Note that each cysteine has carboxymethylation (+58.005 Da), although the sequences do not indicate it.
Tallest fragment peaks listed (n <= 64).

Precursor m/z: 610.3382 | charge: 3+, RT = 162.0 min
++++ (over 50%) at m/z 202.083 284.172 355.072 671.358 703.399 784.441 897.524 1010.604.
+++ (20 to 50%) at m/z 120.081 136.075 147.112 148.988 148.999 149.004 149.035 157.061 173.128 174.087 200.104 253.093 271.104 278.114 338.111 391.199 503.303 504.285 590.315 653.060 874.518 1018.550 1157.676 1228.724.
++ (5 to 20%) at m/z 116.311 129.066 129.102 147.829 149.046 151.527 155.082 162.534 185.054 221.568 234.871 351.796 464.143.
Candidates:
* NSSLAGAAFLLLCLLHK [firm, 99%]
Formula: C83H137N21O23S
Intensity explained: 47%
Cleavages seen: 9 of 16
Measured neutral mass: 1827.993 Da
Order taken from the database: N1-S2, S3-A7, C13-L15
Ion assignments:
mz,ion
897.524,y7
784.441,y6
202.083,b2
1010.604,y8
671.358,y5
284.172,y2
174.087,a2
271.104,b3-H2O
1228.724,y10
120.081,F immonium
1157.676,y9
147.112,y1
200.104,internal-AGA
129.102,y1-H2O
185.054,b2-NH3
129.066,internal-AG
Likely co-fragmented peptide: YNIIPVLSDILQESVK, charge 3, m/z 611.01; its peaks: b2 278.114, b3 391.199, b4 504.285, y5 590.315, y6 703.399, y9 1018.550

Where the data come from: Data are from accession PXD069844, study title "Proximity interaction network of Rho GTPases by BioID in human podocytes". The sample under study is from Homo sapiens. Experimental condition: material: immortalized podocytes, streptavidin pulldown. The protease here was trypsin. Data acquired on Orbitrap Fusion.